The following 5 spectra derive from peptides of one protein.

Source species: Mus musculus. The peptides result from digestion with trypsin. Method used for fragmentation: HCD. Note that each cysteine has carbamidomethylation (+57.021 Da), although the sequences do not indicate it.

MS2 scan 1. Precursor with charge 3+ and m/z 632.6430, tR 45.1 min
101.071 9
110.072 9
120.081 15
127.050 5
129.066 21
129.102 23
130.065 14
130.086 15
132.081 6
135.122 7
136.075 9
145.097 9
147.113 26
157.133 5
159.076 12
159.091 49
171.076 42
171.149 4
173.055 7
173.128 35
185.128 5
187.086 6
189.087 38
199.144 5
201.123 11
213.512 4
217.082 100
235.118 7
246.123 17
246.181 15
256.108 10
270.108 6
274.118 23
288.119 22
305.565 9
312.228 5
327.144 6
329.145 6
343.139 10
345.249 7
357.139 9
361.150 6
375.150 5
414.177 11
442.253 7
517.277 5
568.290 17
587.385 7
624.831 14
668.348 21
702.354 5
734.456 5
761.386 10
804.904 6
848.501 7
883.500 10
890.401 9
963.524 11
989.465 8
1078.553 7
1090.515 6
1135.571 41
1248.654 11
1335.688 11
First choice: TDASWSIGDDNFNKVVK (very strong)
Assignments: {"imm. F": 120.081, "y1-H2O": 129.102, "y1-NH3": 130.086, "y1": 147.113, "int AS": 159.076, "imm. W": 159.091, "int VV-CO": 171.149, "int GD": 173.055, "y3(2+)": 173.128, "a2": 189.087, "int VV": 199.144, "int SI": 201.123, "b2": 217.082, "int SW-CO": 246.123, "y2": 246.181, "int SW-H2O": 256.108, "b3-H2O": 270.108, "int SW": 274.118, "b3": 288.119, "int SWS-H2O": 343.139, "y3": 345.249, "b4-H2O": 357.139, "int SWS": 361.150, "b4": 375.150, "y10(2+)": 568.290, "y5": 587.385, "y11(2+)": 624.831, "y12(2+)": 668.348, "y6": 734.456, "y13(2+)": 761.386, "y14(2+)": 804.904, "y7": 848.501, "y8": 963.524, "y9": 1078.553, "y10": 1135.571, "y11": 1248.654, "y12": 1335.688}

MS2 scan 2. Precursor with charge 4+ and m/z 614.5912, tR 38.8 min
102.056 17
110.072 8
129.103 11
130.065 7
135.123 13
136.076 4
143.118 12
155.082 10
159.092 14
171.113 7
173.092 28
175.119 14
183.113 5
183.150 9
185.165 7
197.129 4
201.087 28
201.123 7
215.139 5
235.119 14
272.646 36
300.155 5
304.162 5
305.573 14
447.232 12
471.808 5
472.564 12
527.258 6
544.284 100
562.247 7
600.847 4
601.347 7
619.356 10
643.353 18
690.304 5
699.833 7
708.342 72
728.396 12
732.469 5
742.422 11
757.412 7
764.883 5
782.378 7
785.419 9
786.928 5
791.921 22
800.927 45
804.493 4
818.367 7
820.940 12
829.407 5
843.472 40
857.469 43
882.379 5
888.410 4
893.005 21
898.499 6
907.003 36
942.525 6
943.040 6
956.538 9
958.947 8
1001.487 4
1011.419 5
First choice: RIVYSPVAGTRPSESIVVPGNTR (very strong)
Assignments: {"imm. E": 102.056, "imm. Y": 136.076, "int VA-CO": 143.118, "int PG": 155.082, "int VA": 171.113, "y1": 175.119, "int SI-H2O": 183.113, "int PV": 197.129, "int SI": 201.123, "y5(2+)": 272.646, "y4": 447.232, "y5-NH3": 527.258, "y5": 544.284, "b11(2+)": 600.847, "b5-H2O": 601.347, "b5": 619.356, "y6": 643.353, "y7": 742.422, "b14(2+)": 757.412, "y15(2+)": 785.419, "b15-H2O(2+)": 791.921, "b15(2+)": 800.927, "y16(2+)": 820.940, "b16(2+)": 857.469, "b17(2+)": 907.003, "b18(2+)": 956.538}

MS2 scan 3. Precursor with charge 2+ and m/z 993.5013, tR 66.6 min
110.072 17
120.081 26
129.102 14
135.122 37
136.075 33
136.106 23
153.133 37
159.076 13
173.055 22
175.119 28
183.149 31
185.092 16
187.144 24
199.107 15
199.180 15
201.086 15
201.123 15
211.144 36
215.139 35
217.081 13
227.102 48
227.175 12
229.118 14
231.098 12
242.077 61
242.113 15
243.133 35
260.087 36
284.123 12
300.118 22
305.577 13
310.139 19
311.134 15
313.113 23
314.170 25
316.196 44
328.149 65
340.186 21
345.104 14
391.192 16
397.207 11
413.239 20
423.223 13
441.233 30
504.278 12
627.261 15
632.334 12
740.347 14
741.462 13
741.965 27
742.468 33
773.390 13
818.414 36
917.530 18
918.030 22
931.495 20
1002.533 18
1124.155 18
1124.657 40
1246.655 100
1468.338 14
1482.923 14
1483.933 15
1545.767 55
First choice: LPETPSDPFAIWQITDR (very strong)
Assignments: {"imm. F": 120.081, "y1": 175.119, "a2": 183.149, "b2": 211.144, "int PSD": 300.118, "int PET-H2O": 310.139, "int PET": 328.149, "b3": 340.186, "y3": 391.192, "a4": 413.239, "b4-H2O": 423.223, "b4": 441.233, "y4": 504.278, "int PETPSD": 627.261, "y5": 632.334, "b7": 740.347, "y13(2+)": 773.390, "y6": 818.414, "y7": 931.495, "y8": 1002.533, "y10": 1246.655, "y13": 1545.767}

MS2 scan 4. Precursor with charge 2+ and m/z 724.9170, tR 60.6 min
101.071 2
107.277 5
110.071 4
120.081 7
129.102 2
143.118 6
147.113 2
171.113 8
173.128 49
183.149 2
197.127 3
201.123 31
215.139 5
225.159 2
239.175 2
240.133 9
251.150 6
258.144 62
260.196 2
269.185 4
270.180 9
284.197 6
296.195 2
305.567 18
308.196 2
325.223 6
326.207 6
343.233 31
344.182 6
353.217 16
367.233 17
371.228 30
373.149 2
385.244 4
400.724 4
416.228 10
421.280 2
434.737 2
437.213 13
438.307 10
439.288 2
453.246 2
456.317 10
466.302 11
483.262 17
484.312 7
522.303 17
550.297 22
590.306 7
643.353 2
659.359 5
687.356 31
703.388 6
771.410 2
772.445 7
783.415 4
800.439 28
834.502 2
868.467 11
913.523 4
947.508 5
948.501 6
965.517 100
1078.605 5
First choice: TVGLLPPQNIHIF (very strong)
Assignments: {"imm. Q": 101.071, "imm. H": 110.071, "imm. F": 120.081, "int GL-CO": 143.118, "int GL": 171.113, "a2": 173.128, "b2": 201.123, "b3-H2O": 240.133, "int IH": 251.150, "b3": 258.144, "int VGL": 270.180, "int GLL": 284.197, "int LPP": 308.196, "a4": 343.233, "b4-H2O": 353.217, "b4": 371.228, "y3": 416.228, "int LLPP": 421.280, "y7(2+)": 434.737, "int PPQN": 437.213, "int PQNI": 453.246, "a5": 456.317, "b5-H2O": 466.302, "y8(2+)": 483.262, "b5": 484.312, "int PPQNI": 550.297, "int PQNIH": 590.306, "y5": 643.353, "int PPQNIH": 687.356, "int PQNIHI": 703.388, "y6": 771.410, "y7": 868.467, "y8": 965.517, "y9": 1078.605}

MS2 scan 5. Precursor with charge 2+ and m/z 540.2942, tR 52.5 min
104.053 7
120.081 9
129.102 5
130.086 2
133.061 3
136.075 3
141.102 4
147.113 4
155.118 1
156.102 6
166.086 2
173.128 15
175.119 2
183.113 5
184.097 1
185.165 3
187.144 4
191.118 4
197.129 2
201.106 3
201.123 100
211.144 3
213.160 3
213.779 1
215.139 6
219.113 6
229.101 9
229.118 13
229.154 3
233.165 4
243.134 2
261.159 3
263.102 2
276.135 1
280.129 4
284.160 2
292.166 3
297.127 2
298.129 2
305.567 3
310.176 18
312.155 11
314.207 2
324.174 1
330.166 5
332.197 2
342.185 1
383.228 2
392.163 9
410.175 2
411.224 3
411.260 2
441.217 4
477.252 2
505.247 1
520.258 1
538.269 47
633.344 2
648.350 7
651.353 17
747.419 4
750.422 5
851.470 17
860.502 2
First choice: DITVLPMYK (very strong)
Assignments: {"imm. M": 104.053, "y1-H2O": 129.102, "y1-NH3": 130.086, "imm. Y": 136.075, "y1": 147.113, "int VL-CO": 185.165, "int IT-CO": 187.144, "int IT-H2O": 197.129, "int PM-CO": 201.106, "a2": 201.123, "int LP": 211.144, "int VL": 213.160, "int IT": 215.139, "int PM": 229.101, "b2": 229.118, "y2-H2O": 292.166, "y2": 310.176, "b3-H2O": 312.155, "int ITV": 314.207, "b3": 330.166, "int LPM": 342.185, "int PMY": 392.163, "b4-H2O": 411.224, "int TVLP": 411.260, "y3": 441.217, "int LPMY": 505.247, "y4-H2O": 520.258, "y4": 538.269, "y5": 651.353, "y6": 750.422, "y7": 851.470}

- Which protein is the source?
  Collagen alpha-1(XII) chain (Col12a1, Q60847).